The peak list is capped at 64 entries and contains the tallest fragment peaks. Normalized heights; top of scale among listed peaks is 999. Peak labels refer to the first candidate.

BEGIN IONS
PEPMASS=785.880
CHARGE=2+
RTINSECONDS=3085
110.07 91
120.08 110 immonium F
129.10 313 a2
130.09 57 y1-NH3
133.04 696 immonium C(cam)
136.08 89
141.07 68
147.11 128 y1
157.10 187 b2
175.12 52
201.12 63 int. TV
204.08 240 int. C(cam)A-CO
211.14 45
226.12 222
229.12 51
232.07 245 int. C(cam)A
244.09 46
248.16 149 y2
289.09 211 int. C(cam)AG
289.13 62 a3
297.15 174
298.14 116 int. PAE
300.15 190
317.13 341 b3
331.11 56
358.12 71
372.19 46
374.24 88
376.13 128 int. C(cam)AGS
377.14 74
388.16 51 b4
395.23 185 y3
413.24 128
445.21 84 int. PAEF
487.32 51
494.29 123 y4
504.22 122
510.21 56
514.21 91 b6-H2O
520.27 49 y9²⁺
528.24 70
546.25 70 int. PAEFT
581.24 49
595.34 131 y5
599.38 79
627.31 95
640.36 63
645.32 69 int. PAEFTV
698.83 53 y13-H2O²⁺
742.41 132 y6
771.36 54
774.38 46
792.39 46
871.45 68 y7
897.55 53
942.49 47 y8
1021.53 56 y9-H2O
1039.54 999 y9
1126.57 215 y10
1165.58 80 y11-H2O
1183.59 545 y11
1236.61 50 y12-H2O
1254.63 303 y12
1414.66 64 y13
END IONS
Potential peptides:
#1 GVC(cam)AGSPAEFTVFTK (0.99)
Mods: carbamidomethylation on C3
Calculated mass: 1569.7497 Da
Matched intensity: 74%
Cleavages seen: 13 of 14
From protein: Filamin-A-like (LOC116305872, A0A6P8IWE9)
Peptide ends: one end was not made by the enzyme
Residues whose order the peaks leave open: G1-V2

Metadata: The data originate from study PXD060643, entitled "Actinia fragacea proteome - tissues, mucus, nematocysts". Species of origin: Actinia fragacea. Sample conditions: extract: SDT buffer protein extract, trypsin digest. Cleaved with trypsin. Spectra from Q Exactive HF, fragmentation method HCD.